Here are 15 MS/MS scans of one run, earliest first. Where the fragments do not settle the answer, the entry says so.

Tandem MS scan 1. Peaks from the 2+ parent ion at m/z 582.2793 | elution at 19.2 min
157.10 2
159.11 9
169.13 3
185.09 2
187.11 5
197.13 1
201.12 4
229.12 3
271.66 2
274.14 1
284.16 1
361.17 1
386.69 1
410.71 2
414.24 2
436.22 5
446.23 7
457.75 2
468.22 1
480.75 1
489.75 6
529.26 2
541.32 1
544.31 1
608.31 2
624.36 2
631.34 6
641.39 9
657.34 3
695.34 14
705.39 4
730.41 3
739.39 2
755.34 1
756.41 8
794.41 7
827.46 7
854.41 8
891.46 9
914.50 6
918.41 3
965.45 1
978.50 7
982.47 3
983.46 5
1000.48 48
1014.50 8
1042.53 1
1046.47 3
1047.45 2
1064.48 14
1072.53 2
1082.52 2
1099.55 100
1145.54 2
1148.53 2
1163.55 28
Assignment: VEDDM(+15.99)QRRV - fairly confident
Explained intensity: 35%
Fragment assignments:
mz,ion
201.12,a2+
229.12,b2+
410.71,y6++
436.22,y7-CH4SO++
468.22,y7++
541.32,y4-NH3+
641.39,y5-CH4SO+
705.39,y5+
756.41,y6-CH4SO+
918.41,y7-NH3+
982.47,b8-CH4SO+
1000.48,y8-CH4SO+
1046.47,b8+
1047.45,y8-NH3+
1064.48,y8+
1163.55,prec+

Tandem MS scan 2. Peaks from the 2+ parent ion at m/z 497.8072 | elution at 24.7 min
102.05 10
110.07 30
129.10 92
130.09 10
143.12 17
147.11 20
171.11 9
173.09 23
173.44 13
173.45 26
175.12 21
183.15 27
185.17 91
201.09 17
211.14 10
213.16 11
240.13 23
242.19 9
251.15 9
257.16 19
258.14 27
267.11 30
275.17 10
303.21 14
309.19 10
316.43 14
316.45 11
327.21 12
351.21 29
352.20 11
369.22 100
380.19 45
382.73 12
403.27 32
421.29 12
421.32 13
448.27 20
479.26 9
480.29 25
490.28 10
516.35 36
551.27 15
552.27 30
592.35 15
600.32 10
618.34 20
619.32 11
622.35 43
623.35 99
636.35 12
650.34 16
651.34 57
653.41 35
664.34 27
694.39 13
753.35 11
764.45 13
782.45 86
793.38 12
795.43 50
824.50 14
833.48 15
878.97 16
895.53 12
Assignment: VIEHLKQK - confident
Explained intensity: 42%
Fragment assignments:
mz,ion
102.05,Imm-E
110.07,Imm-H
129.10,y1-H2O+
130.09,y1-NH3+
147.11,y1+
185.17,a2+
213.16,b2+
240.13,b4++
257.16,y2-H2O+
258.14,y2-NH3+
275.17,y2+
327.21,y5++
380.19,int. IEH
382.73,y6-H2O++
403.27,y3+
448.27,y7++
479.26,b4+
516.35,y4+
592.35,b5+
653.41,y5+
764.45,y6-H2O+
782.45,y6+
895.53,y7+

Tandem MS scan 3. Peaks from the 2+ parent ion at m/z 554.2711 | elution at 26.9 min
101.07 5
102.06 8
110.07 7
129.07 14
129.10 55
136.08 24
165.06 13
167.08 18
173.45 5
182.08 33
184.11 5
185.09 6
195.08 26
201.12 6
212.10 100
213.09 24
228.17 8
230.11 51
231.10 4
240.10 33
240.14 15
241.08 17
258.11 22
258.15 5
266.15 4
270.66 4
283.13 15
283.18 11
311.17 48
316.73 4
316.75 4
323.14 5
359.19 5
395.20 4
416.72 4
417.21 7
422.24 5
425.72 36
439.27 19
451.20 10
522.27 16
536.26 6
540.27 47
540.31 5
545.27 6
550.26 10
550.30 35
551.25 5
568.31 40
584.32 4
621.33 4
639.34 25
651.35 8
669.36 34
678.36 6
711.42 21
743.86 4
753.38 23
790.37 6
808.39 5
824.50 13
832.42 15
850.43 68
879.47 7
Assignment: QEPNVKETY - confident
Explained intensity: 71%
Fragment assignments:
mz,ion
101.07,a1+
102.06,Imm-E
136.08,Imm-Y
182.08,y1+
184.11,int. PN-CO
212.10,int. PN
213.09,int. ET-H2O
228.17,int. VK
230.11,a2+
231.10,int. ET
240.10,b2-H2O+
240.14,int. KE-H2O
241.08,b2-NH3+
258.11,b2+
258.15,int. KE
283.13,y2+
311.17,int. PNV
359.19,int. KET
416.72,y7-H2O++
417.21,y7-NH3++
425.72,y7++
439.27,int. PNVK
451.20,b4-H2O+
540.27,y4+
545.27,prec-H2O++
550.26,b5-H2O+
551.25,b5-NH3+
568.31,int. PNVKE
639.34,y5+
669.36,int. PNVKET
678.36,b6-H2O+
753.38,y6+
808.39,b7-NH3+
832.42,y7-H2O+
850.43,y7+

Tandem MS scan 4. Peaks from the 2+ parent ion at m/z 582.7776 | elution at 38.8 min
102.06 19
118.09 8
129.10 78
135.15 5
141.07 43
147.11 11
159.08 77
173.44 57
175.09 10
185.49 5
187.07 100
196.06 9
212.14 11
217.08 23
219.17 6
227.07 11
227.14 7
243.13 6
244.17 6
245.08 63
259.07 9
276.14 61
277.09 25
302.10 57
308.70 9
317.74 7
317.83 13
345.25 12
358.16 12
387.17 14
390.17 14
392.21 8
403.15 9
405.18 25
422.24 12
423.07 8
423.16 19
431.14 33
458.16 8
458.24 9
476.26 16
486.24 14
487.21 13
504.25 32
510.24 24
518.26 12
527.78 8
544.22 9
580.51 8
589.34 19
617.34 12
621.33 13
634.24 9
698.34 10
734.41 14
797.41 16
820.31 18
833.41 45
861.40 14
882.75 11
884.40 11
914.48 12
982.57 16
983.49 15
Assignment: GEDEIEM(+15.99)KVV - confident
Explained intensity: 40%
Fragment assignments:
mz,ion
102.06,Imm-E
118.09,y1+
159.08,a2+
187.07,b2+
302.10,b3+
345.25,y3+
358.16,int. DEI
387.17,int. EM(+15.99)K-H2O
390.17,int. IEM(+15.99)
403.15,a4+
405.18,int. EM(+15.99)K
431.14,b4+
487.21,int. EDEI
504.25,int. EM(+15.99)KV
518.26,int. IEM(+15.99)K
544.22,b5+
621.33,y5+
734.41,y6+
820.31,b7+
884.40,b8-CH4SO+
914.48,y8-CH4SO+

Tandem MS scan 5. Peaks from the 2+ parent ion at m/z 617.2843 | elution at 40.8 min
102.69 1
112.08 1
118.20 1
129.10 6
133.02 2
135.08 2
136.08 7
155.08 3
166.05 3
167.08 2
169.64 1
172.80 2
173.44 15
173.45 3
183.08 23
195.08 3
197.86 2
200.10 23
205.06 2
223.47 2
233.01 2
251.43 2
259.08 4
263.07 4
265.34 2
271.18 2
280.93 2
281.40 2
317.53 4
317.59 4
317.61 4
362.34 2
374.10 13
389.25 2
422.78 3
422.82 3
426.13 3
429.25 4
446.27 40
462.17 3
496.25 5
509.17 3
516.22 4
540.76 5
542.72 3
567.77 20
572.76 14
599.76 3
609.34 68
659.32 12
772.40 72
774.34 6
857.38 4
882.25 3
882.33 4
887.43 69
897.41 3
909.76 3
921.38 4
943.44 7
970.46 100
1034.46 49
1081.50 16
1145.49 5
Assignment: AQM(+15.99)DYYGTRL - confident
Explained intensity: 71%
Fragment assignments:
mz,ion
136.08,Imm-Y
183.08,b2-NH3+
200.10,b2+
263.07,int. M(+15.99)D
271.18,y2-NH3+
389.25,y3+
426.13,int. M(+15.99)DY
429.25,y4-NH3+
446.27,y4+
462.17,b4+
572.76,y9-H2O++
609.34,y5+
772.40,y6+
887.43,y7+
970.46,y8-CH4SO+
1034.46,y8+
1145.49,y9-NH3+

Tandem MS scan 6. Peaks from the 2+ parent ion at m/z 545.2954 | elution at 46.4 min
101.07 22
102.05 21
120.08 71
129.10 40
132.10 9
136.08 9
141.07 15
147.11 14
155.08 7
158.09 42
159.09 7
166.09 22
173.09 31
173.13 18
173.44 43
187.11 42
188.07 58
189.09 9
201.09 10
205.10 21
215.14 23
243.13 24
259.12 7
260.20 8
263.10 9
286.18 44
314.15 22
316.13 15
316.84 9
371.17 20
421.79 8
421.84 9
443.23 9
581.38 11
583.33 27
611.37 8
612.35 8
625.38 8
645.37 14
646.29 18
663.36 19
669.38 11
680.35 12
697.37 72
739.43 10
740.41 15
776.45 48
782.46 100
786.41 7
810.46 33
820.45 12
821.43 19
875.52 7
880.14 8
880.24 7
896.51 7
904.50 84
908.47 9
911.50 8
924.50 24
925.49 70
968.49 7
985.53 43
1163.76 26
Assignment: NAQLRNINF - confident
Explained intensity: 42%
Fragment assignments:
mz,ion
101.07,Imm-Q
120.08,Imm-F
158.09,a2+
166.09,y1+
263.10,y2-NH3+
314.15,b3+
583.33,b5+
663.36,y5+
669.38,a6+
680.35,b6-NH3+
697.37,b6+
776.45,y6+
782.46,a7+
810.46,b7+
896.51,a8+
904.50,y7+
924.50,b8+

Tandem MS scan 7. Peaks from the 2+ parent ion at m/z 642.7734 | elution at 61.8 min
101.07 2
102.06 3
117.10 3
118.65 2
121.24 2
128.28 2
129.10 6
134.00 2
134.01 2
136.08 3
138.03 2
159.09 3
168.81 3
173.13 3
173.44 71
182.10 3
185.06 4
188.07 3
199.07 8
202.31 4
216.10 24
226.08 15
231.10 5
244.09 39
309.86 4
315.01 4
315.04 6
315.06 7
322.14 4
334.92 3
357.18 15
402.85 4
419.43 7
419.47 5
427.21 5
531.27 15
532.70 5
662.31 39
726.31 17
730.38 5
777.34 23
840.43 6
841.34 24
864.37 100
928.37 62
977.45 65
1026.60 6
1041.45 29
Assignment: NELSDM(+15.99)SRMW - tentative or NELSDMSRM(+15.99)W - tentative
The site of the modification is ambiguous.
Fragment assignments, taking the likeliest candidate:
mz,ion
102.06,Imm-E
159.09,Imm-W
216.10,a2+
226.08,b2-H2O+
244.09,b2+
357.18,b3+
662.31,y5-CH4SO+
726.31,y5+
777.34,y6-CH4SO+
841.34,y6+
864.37,y7-CH4SO+
928.37,y7+
977.45,y8-CH4SO+
1041.45,y8+

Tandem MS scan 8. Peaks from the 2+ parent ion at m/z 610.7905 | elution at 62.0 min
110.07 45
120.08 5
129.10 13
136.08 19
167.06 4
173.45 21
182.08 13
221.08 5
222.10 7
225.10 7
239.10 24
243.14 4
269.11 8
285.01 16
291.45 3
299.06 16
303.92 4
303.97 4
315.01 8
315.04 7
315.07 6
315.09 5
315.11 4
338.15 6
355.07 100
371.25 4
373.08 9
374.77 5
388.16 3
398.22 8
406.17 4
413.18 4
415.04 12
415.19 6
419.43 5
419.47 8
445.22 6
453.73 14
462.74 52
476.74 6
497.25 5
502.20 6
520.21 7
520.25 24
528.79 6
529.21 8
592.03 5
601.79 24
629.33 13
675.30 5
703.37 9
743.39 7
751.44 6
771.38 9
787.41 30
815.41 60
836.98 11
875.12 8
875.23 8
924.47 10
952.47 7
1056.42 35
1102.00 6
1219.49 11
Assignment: EERLTWHSY - confident
Explained intensity: 35%
Fragment assignments:
mz,ion
110.07,Imm-H
136.08,Imm-Y
182.08,y1+
269.11,y2+
338.15,y5-H2O++
388.16,y3-H2O+
406.17,y3+
415.19,b3+
476.74,b7++
520.25,b8++
601.79,prec-H2O++
629.33,b5+
675.30,y5-H2O+
787.41,a6+
815.41,b6+
924.47,a7+
952.47,b7+

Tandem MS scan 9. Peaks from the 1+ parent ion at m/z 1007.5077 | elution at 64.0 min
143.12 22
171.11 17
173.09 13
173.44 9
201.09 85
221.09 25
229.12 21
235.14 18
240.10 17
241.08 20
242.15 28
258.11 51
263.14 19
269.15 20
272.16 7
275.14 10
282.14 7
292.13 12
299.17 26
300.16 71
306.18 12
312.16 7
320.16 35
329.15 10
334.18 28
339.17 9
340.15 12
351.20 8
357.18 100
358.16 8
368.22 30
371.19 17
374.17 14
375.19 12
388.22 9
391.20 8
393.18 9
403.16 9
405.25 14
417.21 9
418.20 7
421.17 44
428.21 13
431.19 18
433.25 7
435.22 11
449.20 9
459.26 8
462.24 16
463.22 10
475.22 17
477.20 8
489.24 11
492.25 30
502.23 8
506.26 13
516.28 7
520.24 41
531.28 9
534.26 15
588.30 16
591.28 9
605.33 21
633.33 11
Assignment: AEVYGIQEV - confident
Explained intensity: 49%
Fragment assignments:
mz,ion
173.09,a2+
201.09,b2+
229.12,y2-H2O+
272.16,a3+
299.17,int. GIQ
300.16,b3+
320.16,int. VYG
334.18,int. YGI
357.18,y3-H2O+
371.19,int. IQE
375.19,y3+
428.21,int. GIQE
433.25,int. VYGI
435.22,a4+
449.20,int. EVYG
462.24,int. YGIQ
463.22,b4+
492.25,a5+
502.23,b5-H2O+
520.24,b5+
605.33,a6+
633.33,b6+

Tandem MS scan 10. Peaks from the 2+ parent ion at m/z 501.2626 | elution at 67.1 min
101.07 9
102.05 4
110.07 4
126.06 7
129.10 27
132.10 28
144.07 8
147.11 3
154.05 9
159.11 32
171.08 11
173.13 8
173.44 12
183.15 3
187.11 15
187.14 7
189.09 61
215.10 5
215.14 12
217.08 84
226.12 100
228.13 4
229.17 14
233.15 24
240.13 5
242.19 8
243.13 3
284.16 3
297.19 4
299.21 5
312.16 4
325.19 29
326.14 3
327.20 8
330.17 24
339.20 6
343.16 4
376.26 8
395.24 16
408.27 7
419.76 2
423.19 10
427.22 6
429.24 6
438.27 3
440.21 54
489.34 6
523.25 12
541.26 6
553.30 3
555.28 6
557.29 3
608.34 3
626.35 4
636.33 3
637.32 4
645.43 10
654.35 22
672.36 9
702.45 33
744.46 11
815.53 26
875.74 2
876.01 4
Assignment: SELPQVDTI - confident
Explained intensity: 47%
Fragment assignments:
mz,ion
101.07,Imm-Q
102.05,Imm-E
132.10,y1+
189.09,a2+
215.14,y2-H2O+
217.08,b2+
233.15,y2+
312.16,b3-H2O+
325.19,int. PQV
330.17,b3+
339.20,int. LPQ
343.16,int. QVD
427.22,b4+
429.24,y4-H2O+
438.27,int. LPQV
440.21,int. PQVD
541.26,int. PQVDT
555.28,b5+
557.29,y5-H2O+
626.35,a6+
636.33,b6-H2O+
637.32,b6-NH3+
654.35,b6+
672.36,y6+
Probable second peptide in the scan: SVLGGVLKTK, 2+, precursor 501.32. Ions: y1+ 147.11, b2+ 187.11, y3+ 376.26, y4+ 489.34, y6+ 645.43, y7+ 702.45, y8+ 815.53

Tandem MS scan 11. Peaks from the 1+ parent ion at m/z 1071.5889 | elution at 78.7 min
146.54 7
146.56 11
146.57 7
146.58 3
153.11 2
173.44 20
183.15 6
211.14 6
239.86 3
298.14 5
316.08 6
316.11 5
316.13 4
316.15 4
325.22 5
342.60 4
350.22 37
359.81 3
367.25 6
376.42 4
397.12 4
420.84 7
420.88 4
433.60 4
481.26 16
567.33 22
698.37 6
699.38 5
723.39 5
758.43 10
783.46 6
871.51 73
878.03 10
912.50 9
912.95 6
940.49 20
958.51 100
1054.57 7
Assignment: AEPIRMLEI - confident
Explained intensity: 32%
Fragment assignments:
mz,ion
298.14,b3+
367.25,int. PIR
567.33,b5+
698.37,b6+
871.51,y7+
912.50,a8+
940.49,b8+
1054.57,prec-NH3+

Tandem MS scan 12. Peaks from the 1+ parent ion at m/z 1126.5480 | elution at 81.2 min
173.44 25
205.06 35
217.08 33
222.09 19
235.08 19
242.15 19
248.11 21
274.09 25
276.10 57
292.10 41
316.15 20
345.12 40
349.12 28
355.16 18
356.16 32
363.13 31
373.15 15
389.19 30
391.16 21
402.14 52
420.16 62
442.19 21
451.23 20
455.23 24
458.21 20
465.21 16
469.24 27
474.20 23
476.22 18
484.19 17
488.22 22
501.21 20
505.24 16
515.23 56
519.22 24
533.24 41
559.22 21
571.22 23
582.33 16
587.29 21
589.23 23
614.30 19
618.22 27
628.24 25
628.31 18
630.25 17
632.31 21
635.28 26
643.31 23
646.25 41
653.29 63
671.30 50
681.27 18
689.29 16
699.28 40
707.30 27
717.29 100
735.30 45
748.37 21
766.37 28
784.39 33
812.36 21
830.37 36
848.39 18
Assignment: SEVGSM(+15.99)GALLF - fairly confident
Explained intensity: 24%
Fragment assignments:
mz,ion
217.08,b2+
316.15,b3+
442.19,b5-H2O+
589.23,b6-H2O+
646.25,b7-H2O+
671.30,b8-CH4SO+
707.30,a8+
717.29,b8-H2O+
735.30,b8+
784.39,b9-CH4SO+
830.37,b9-H2O+
848.39,b9+

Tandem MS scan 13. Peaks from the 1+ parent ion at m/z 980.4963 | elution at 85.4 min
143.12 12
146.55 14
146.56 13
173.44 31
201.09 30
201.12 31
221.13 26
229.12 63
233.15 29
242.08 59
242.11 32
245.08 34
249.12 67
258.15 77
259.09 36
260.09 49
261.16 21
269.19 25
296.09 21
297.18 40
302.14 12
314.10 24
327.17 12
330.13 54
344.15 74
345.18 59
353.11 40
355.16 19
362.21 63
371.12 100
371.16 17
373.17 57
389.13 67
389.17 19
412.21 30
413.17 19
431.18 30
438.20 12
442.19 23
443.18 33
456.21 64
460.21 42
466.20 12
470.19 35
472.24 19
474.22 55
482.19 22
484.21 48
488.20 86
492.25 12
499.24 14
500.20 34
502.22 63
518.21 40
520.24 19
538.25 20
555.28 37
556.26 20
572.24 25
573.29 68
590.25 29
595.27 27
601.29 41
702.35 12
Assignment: VEDSGIFTI - confident
Explained intensity: 25%
Fragment assignments:
mz,ion
201.12,a2+
229.12,b2+
233.15,y2+
344.15,b3+
362.21,y3-H2O+
413.17,b4-H2O+
431.18,b4+
460.21,a5+
470.19,b5-H2O+
488.20,b5+
573.29,a6+
601.29,b6+

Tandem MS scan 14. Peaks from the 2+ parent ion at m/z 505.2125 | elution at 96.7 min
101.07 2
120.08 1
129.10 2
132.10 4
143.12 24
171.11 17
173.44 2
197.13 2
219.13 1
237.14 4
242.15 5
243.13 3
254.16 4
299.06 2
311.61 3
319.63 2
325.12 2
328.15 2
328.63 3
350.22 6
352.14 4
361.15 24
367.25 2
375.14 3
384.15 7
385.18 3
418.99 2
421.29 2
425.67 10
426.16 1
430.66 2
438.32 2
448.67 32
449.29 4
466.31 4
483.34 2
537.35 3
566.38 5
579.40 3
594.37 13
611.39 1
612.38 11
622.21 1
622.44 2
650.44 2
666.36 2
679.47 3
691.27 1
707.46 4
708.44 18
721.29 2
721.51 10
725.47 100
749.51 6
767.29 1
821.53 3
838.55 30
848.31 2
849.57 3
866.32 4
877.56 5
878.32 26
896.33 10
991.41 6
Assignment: LEDDTNCSL - fairly confident
Explained intensity: 10%
Fragment assignments:
mz,ion
132.10,y1+
219.13,y2+
243.13,b2+
767.29,y7+
878.32,b8+
896.33,y8+
Probable second peptide in the scan: AVIPRLVQL, 2+, precursor 504.83. Ions: b2+ 171.11, b5+ 537.35, b6+ 650.44, y6+ 725.47, b7+ 749.51, y7+ 838.55, b8+ 877.56

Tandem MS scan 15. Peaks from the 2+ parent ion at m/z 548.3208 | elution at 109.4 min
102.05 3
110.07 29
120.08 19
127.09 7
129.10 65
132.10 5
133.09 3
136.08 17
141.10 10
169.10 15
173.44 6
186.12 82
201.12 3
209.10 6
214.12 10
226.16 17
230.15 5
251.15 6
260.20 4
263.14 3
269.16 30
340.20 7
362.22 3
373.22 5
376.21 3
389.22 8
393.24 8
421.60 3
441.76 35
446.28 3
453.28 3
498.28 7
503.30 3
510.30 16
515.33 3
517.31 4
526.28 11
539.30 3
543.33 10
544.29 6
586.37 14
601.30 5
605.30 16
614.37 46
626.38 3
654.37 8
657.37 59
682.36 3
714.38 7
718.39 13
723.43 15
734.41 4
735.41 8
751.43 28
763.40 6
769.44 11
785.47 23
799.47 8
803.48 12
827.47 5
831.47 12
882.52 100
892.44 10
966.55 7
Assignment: NVPKFGLAHL - confident
Explained intensity: 58%
Fragment assignments:
mz,ion
110.07,Imm-H
120.08,Imm-F
132.10,y1+
186.12,a2+
209.10,int. AH
214.12,b2+
226.16,int. PK
251.15,y2-H2O+
269.16,y2+
340.20,y3+
373.22,int. PKF
389.22,int. FGLA
393.24,y7++
441.76,y8++
446.28,int. KFGL
453.28,y4+
510.30,y5+
543.33,int. PKFGL
614.37,int. PKFGLA
657.37,y6+
785.47,y7+
882.52,y8+

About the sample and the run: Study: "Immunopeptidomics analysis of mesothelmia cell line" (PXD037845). The sample was prepared from Homo sapiens. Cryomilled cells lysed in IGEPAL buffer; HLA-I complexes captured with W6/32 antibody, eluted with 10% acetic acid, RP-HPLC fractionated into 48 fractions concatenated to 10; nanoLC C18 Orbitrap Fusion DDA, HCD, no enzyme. There was no protease digestion in this experiment. These spectra were measured on Orbitrap Fusion.